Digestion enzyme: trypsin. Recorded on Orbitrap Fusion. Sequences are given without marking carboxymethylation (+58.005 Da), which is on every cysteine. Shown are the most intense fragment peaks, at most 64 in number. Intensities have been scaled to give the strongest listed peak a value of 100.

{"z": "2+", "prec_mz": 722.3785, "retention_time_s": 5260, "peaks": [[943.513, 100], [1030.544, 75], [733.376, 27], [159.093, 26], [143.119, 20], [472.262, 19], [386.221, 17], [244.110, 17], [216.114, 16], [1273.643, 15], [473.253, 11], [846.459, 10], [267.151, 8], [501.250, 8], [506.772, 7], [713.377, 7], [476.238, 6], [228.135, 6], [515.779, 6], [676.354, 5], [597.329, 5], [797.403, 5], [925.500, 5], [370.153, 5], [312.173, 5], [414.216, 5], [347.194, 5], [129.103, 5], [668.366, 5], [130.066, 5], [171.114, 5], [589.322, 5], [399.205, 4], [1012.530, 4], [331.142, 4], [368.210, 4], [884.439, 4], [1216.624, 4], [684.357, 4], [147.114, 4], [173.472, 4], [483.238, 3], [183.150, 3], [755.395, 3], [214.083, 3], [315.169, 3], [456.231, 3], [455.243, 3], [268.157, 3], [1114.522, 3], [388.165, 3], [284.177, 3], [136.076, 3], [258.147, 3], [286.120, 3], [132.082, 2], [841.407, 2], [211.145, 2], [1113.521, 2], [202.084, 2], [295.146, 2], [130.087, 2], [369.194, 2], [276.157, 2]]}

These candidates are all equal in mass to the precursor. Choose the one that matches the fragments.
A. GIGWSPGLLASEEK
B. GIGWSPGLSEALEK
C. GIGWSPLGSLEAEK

C, which is GIGWSPLGSLEAEK.

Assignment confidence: firm
Peaks accounted for: y9 at 943.513, y10 at 1030.544, y7 at 733.376, immonium W at 159.093, a2 at 143.119, y9++ at 472.262, a4 at 386.221, internal GW at 244.110, internal GW-CO at 216.114, y12 at 1273.643, a5 at 473.253, y8 at 846.459, b5 at 501.250, y10-H2O++ at 506.772, parent-H2O++ at 713.377, y4 at 476.238, b3 at 228.135, y10++ at 515.779, y6 at 676.354, internal PLGSLE at 597.329, y9-H2O at 925.500, b4 at 414.216, y3 at 347.194, y1-H2O at 129.103, b2 at 171.114, y5 at 589.322, y10-H2O at 1012.530, internal GWS at 331.142, y11 at 1216.624, y1 at 147.114, b5-H2O at 483.238, internal PL-CO at 183.150, y2-H2O at 258.147, internal PL at 211.145, y1-NH3 at 130.087, y2 at 276.157